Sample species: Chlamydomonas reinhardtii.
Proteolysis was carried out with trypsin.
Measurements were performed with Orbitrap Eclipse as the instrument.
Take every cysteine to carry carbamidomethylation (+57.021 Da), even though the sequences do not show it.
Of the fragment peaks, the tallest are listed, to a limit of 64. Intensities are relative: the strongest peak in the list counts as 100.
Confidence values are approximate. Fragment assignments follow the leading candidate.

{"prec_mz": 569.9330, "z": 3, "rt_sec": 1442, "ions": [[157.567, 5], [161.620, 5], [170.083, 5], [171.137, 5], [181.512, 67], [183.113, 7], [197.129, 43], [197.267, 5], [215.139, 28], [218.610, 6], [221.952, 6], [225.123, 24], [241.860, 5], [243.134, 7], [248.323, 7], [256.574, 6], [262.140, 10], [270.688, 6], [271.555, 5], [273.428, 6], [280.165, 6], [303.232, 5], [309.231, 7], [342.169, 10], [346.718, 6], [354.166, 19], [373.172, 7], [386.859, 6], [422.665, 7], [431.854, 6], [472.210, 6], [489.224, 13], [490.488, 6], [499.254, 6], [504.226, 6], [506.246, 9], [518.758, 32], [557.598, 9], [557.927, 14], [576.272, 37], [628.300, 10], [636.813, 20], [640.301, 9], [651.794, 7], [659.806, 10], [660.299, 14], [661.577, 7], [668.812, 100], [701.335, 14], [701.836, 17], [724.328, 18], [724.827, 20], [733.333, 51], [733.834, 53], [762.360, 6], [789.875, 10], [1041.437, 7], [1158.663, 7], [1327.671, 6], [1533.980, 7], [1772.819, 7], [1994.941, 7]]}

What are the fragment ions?
  262.140 y2 +DK
  518.758 y8 2+
  576.272 y9 2+ +D
  640.301 y10 2+ +Q
  668.812 y11 2+ +G
  733.333 y12 2+ +E
  489.224 y12 3+
  789.875 y13 2+ +L
  243.134 b2 +EL
  659.806 b11 2+
  373.172 y3-NH3
  636.813 y11-CH4SO 2+
  660.299 y11-NH3 2+
  701.335 y12-CH4SO 2+
  724.328 y12-H2O 2+
  724.827 y12-NH3 2+
  225.123 b2-H2O
  354.166 b3-H2O
  215.139 a2
  701.836 y12-CH4SO 2+ M+1
  733.834 y12 2+ M+1

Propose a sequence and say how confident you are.
- ELEGQDM(ox)RETIQDK | secure